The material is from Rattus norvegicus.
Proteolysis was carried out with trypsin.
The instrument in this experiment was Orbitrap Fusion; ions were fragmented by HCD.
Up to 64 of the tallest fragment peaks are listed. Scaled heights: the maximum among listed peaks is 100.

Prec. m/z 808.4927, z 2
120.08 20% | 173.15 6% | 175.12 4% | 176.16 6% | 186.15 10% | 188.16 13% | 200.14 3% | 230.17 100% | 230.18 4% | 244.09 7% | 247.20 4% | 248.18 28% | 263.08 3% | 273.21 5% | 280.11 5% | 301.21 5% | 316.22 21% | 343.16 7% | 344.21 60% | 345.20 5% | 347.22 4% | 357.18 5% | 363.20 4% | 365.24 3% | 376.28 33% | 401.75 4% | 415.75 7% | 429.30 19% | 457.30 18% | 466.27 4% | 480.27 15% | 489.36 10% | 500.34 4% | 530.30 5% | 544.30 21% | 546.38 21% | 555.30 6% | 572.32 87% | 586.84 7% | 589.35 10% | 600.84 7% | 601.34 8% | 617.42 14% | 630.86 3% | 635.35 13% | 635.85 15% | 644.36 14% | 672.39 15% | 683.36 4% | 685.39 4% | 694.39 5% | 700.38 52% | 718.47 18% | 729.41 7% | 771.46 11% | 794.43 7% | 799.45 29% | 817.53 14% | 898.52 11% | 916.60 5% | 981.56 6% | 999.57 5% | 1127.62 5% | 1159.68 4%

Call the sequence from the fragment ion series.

Precursor m/z 808.4927, charge 2+, neutral mass 1614.971 Da.

y series from the C-terminal end, starting value H2O + H+ (19.018):
y1 376.28: +357.26 = K(+229.16)
y2 489.36: +113.08 = L/I
y3 546.38: +57.02 = G
y4 617.42: +71.04 = A
y5 718.47: +101.05 = T
y6 817.53: +99.06 = V
y7 916.60: +99.07 = V
y9 1159.68: +243.08 = possibly D + Q, or E + N (order not shown)
MH+ exceeds the last y ion by 456.30, corresponding to possibly A + R, or L/I + N, or Q + V, after taking off the terminal +229.16 (order not shown)

b ladder, starting at 1.007 for a proton, read from the N-terminus:
b1 344.21: +343.20 = N with the terminal +229.16
b2 457.30: +113.09 = L/I
b3 572.32: +115.02 = D
b4 700.38: +128.06 = Q
b5 799.45: +99.07 = V
b6 898.52: +99.07 = V
b7 999.57: +101.05 = T
b(n) 1127.62: +128.05 = possibly Q, or A + G (order not shown)
Last b -> MH+ - H2O (whole peptide): 470.35 = possibly K(+229.16) + L/I (order not shown)

Matched peptide: (+229.16)-NIDQVVTAGLK(+229.16). Calculated mass: 1614.971 Da. Caveat: nothing in these steps tells L from I.

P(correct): 99%
Ions assigned: [(376.28, "y1"), (489.36, "y2"), (546.38, "y3"), (617.42, "y4"), (718.47, "y5"), (817.53, "y6"), (916.60, "y7"), (1159.68, "y9"), (344.21, "b1"), (457.30, "b2"), (572.32, "b3"), (700.38, "b4"), (799.45, "b5"), (898.52, "b6"), (999.57, "b7"), (1127.62, "b9"), (555.30, "b3-NH3"), (683.36, "b4-NH3"), (981.56, "b7-H2O"), (316.22, "a1"), (429.30, "a2"), (672.39, "a4"), (771.46, "a5"), (244.09, "internal DQ"), (343.16, "internal DQV"), (357.18, "internal IDQ"), (230.17, "cleaved tag")]